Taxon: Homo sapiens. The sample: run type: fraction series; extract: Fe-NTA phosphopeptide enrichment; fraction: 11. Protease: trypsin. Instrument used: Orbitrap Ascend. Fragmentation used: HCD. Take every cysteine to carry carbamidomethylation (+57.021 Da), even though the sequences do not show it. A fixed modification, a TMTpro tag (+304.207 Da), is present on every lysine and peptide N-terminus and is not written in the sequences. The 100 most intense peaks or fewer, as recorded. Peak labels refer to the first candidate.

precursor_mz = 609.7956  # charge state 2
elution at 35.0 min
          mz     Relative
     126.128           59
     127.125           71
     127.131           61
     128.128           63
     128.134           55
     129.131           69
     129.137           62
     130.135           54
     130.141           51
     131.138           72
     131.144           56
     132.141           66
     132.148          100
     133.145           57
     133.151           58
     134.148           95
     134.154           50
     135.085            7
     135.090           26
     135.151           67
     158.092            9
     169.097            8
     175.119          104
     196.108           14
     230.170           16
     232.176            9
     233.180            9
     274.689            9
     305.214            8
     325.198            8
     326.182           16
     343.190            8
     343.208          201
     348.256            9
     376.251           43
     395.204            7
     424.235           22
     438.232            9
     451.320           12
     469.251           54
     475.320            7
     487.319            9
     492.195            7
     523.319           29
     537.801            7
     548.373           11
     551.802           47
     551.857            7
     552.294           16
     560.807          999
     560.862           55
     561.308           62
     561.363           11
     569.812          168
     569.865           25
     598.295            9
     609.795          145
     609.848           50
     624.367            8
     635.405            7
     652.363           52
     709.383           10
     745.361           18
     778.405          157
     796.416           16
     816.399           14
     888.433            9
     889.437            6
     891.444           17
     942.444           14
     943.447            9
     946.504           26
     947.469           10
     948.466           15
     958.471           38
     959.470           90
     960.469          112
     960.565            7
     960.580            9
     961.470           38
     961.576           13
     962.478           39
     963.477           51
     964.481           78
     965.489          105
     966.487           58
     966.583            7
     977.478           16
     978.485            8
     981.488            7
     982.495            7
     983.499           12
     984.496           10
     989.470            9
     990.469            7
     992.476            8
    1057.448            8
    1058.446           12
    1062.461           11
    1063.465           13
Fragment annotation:
175.119: y1
343.208: y3
376.251: b1
523.319: b2
652.363: b3
709.383: b4
158.092: y1-17
325.198: y3-18
326.182: y3-17
492.195: y4-18
469.251: y5-98
598.295: y6-98
745.361: y7-98
778.405: b5-98
348.256: a1
624.367: a3
560.807: p-98(2+)
609.795: p(2+)
169.097: internal-PA
305.214: intact tag
126.128: tag reporter
127.125: tag reporter
127.131: tag reporter
128.128: tag reporter
128.134: tag reporter
129.131: tag reporter
129.137: tag reporter
130.135: tag reporter
130.141: tag reporter
131.138: tag reporter
131.144: tag reporter
132.141: tag reporter
132.148: tag reporter
133.145: tag reporter
133.151: tag reporter
134.148: tag reporter
134.154: tag reporter
135.151: tag reporter
561.308: p-98(2+) iso1
Top hit: AFEGS(+79.97)PAR
Reliability: 99%
Modifications: phosphorylation on S5; Calculated mass: 1217.5766 Da; Intensity explained: 68%; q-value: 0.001; Protein match: Chromodomain-helicase-DNA-binding protein 6 (CHD6, Q8TD26); Protein positions: 1251-1258; Protein's organism: Homo sapiens; Measured neutral mass: 1217.577 Da